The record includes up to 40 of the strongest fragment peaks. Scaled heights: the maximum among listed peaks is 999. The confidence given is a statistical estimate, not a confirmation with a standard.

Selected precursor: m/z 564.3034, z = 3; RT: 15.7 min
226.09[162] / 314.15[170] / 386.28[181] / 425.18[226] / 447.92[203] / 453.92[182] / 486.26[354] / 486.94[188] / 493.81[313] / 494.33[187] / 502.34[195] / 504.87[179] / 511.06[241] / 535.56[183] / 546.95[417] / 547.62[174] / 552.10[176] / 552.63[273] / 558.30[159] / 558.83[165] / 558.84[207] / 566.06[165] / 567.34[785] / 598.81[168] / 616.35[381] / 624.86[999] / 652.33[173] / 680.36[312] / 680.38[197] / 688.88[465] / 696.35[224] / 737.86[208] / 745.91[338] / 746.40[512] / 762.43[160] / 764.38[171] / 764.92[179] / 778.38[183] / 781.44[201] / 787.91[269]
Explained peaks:
* 502.34 = y4+
* 493.81 = y8++
* 567.34 = y9++
* 624.86 = y10++
* 688.88 = y11++
* 745.91 = y12++
* 558.83 = y9-NH3++
* 616.35 = y10-NH3++
* 680.38 = y11-NH3++
* 425.18 = b4-H2O+
* 764.38 = b13-NH3++
* 558.30 = precursor-H2O+++
* 314.15 = internal-ANQ
Possible sequences:
1. EANQDFTNRINKLK - 99%
Molecular formula: C72H119N23O24
Error: +5.0 ppm
Intensity explained: 43%
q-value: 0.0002
Species: Mus musculus
Neutral mass: 1689.888 Da
Order not fixed by the main ion series: E1-A2, T7-I10, N11-K14

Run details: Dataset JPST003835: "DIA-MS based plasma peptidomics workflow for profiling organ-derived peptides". Organism of origin: Mus musculus. Sample details: material: liver; extract: endogenous peptide extract. No enzymatic digestion preceded the measurement of these peptides. The data come from timsTOF HT.